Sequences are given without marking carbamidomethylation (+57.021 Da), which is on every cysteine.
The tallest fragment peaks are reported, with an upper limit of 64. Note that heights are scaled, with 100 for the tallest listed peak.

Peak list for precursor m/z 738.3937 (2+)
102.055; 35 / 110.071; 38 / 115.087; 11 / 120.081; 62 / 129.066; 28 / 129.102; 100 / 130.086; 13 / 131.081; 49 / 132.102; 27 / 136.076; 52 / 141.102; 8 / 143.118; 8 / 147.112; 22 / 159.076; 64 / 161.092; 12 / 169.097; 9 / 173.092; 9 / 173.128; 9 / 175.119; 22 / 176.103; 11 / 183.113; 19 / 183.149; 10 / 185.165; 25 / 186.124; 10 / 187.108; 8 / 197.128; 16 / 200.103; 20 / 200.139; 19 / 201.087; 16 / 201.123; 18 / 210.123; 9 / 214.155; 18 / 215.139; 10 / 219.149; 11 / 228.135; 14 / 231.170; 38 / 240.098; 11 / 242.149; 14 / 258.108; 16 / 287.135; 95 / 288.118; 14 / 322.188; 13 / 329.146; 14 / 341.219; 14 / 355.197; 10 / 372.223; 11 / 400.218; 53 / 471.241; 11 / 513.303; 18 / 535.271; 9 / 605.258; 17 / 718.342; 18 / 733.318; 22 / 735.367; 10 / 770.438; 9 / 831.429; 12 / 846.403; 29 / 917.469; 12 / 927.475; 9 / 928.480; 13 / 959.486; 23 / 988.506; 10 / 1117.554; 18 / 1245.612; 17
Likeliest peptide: SAQILKEM[Oxidation]AEQVL
Est. probability: 0.99
Mods: oxidation on M8; Mass error: +1.8 ppm; Share of listed intensity explained: 36%; Bonds covered: 10 of 12; Observed mass: 1474.773 Da; Order not fixed by the main ion series: S1-A2, K6-E7
Fragment matches: immonium E 102.06, a2 131.08, y1 132.10, b2 159.08, y2 231.17, b3 287.14, AEQ internal 329.15, y3-H2O 341.22, a4 372.22, b4 400.22, y4-NH3 471.24, b5 513.30, b7 770.44, b8 917.47, b9 988.51, b10 1117.55, b11 1245.61

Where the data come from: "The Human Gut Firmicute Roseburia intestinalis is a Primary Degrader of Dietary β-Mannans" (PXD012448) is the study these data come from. The sample comes from Roseburia intestinalis L1-82. The sample: strain: L1-82; genome: PRJNA30005; medium: YCFA with 0.5% glucose; time: mid-exponential phase. Peptides were produced with trypsin as the protease. Which instrument and fragmentation? Q Exactive and HCD.